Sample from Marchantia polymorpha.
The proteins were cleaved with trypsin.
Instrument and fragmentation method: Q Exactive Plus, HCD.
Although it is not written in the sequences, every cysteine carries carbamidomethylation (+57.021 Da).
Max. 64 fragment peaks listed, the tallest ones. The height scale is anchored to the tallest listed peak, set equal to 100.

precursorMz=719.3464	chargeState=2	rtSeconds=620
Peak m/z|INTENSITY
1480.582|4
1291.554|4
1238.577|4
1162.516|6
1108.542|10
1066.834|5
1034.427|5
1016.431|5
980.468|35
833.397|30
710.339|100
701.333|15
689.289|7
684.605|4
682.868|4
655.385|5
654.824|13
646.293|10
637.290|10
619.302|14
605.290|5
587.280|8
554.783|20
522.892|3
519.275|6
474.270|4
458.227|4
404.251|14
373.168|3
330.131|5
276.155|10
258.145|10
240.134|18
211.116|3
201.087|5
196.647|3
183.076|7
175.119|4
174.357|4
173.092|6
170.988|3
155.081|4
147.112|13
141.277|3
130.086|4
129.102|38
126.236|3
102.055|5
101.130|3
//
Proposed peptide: EAEKFGQEDKEK - confident, 99%
Mods: none
Formula: C61H96N16O24
Monoisotopic mass: 1436.6783 Da
Precursor error: -0.1 ppm
Cleavages seen: 9 of 11
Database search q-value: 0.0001
From protein: Uncharacterized protein (AXG93_1409s1230, A0A176WKT2)
Order not shown by the fragments: G6-E8
Fragment matches: 102.06 (a1+), 129.10 (y1-H2O+), 130.09 (y1-NH3+), 147.11 (y1+), 173.09 (a2+), 183.08 (b2-H2O+), 201.09 (b2+), 258.15 (y2-H2O+), 276.16 (y2+), 330.13 (b3+), 373.17 (internal EDK), 404.25 (y3+), 458.23 (b4+), 519.28 (y4+), 554.78 (y9++), 587.28 (b5-H2O+), 605.29 (b5+), 619.30 (y10++), 637.29 (b11-H2O++), 646.29 (b11++), 654.82 (y11++), 710.34 (parent-H2O++), 833.40 (y7+), 980.47 (y8+), 1016.43 (b9-H2O+), 1034.43 (b9+), 1108.54 (y9+), 1162.52 (b10+)